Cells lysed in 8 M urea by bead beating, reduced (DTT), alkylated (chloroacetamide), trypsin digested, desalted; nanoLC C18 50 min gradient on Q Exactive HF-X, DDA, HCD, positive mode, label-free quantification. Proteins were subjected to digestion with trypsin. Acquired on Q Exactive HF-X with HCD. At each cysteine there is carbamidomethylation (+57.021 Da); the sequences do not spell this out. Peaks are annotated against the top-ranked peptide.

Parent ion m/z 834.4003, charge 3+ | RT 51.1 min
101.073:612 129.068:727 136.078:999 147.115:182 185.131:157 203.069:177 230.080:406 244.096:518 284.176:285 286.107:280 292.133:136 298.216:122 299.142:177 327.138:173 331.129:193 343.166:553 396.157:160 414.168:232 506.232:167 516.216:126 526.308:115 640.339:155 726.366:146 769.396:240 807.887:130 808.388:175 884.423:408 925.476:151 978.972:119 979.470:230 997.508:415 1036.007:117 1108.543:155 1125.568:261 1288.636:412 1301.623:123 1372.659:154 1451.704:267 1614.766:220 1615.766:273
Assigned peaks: 101.07 [a2], 129.07 [b2], 136.08 [immonium Y], 147.12 [y1], 203.07 [int(DS)], 230.08 [int(DN)], 244.10 [b3], 284.18 [y2], 292.13 [int(YQ)], 299.14 [int(YY-CO)], 327.14 [int(YY)], 331.13 [b4], 343.17 [int(IDN)], 414.17 [b5-H2O], 506.23 [int(DNIY)], 526.31 [y4], 769.40 [y6], 807.89 [y12^2], 808.39 [y12^2 13C], 884.42 [y7], 978.97 [y15^2], 979.47 [y15^2 13C], 997.51 [y8], 1108.54 [y9-NH3], 1125.57 [y9], 1288.64 [y10], 1451.70 [y11], 1614.77 [y12], 1615.77 [y12 13C]
Possible peptides: {"GADSTIDNIYYYQLDNEELHK": "high"}
PTMs: none
Formula: C110H161N27O40
Precursor mass error: +15.8 ppm
Explained intensity: 84%
Precursor neutral mass: 2500.179 Da